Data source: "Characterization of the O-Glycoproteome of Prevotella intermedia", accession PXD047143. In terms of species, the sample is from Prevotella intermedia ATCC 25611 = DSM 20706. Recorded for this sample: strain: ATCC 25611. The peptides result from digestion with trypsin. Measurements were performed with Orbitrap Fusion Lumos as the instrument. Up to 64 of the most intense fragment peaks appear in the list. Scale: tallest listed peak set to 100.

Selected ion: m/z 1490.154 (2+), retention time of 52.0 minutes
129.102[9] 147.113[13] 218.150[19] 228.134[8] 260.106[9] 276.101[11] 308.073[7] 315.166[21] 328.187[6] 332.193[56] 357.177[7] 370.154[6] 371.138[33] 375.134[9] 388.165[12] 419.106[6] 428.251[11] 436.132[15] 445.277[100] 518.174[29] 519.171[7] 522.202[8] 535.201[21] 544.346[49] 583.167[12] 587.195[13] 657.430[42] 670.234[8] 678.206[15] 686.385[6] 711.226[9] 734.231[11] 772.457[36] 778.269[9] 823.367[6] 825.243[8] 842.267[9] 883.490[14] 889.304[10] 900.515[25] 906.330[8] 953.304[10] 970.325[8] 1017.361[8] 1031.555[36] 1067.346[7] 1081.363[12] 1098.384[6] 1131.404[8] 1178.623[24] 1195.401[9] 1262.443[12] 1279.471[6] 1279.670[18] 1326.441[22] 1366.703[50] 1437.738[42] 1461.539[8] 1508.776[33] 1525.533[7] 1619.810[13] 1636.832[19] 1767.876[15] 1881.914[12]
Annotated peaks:
| m/z | ion |
|---|---|
| 445.277 | y_4 |
| 332.193 | y_3 |
| 1366.703 | y_12 |
| 544.346 | y_5 |
| 657.430 | y_6 |
| 1437.738 | y_13 |
| 1031.555 | y_9 |
| 772.457 | y_7 |
| 1508.776 | y_14 |
| 371.138 | b_3-NH3 |
| 518.174 | b_4-NH3 |
| 900.515 | y_8 |
| 1178.623 | y_10 |
| 1326.441 | b_10-NH3 |
| 535.201 | b_4 |
| 315.166 | y_3-NH3 |
| 1636.832 | y_15 |
| 218.150 | y_2 |
| 1279.670 | y_11 |
| 1767.876 | y_16 |
| 678.206 | b_5-NH3 |
| 436.132 | int QM(+15.99)C(+57.02) |
| 883.490 | y_8-NH3 |
| 147.113 | y_1 |
| 1619.810 | y_15-NH3 |
| 583.167 | int QM(+15.99)C(+57.02)M(+15.99) |
| 1881.914 | y_17 |
| 388.165 | b_3 |
| 1081.363 | b_8-NH3 |
| 276.101 | int QM(+15.99) |
| 428.251 | y_4-NH3 |
| 953.304 | b_7-NH3 |
| 842.267 | b_6 |
| 260.106 | b_2 |
| 375.134 | int MQD |
| 1195.401 | b_9-NH3 |
| 778.269 | b_6-CH4SO |
| 129.102 | y_1-H2O |
| 825.243 | b_6-NH3 |
| 228.134 | int LN |
| 522.202 | int FMQD |
| 906.330 | b_7-CH4SO |
| 970.325 | b_7 |
| 308.073 | int M(+15.99)C(+57.02) |
| 1525.533 | b_12-NH3 |
| 357.177 | int QDL |
| 328.187 | int DLV |
| 1279.471 | b_10-CH4SO |
| 1098.384 | b_8 |
| 370.154 | b_3-H2O |
Candidate: QMQM(+15.99)C(+57.02)M(+15.99)QQNMQAASTFMQDLVLNAK
Estimated confidence: 99%
PTMs: oxidation on M4, carbamidomethylation on C5 and oxidation on M6
Elemental formula: C120H199N35O41S6
Bond coverage: 22 of 24
Observed mass: 2978.293 Da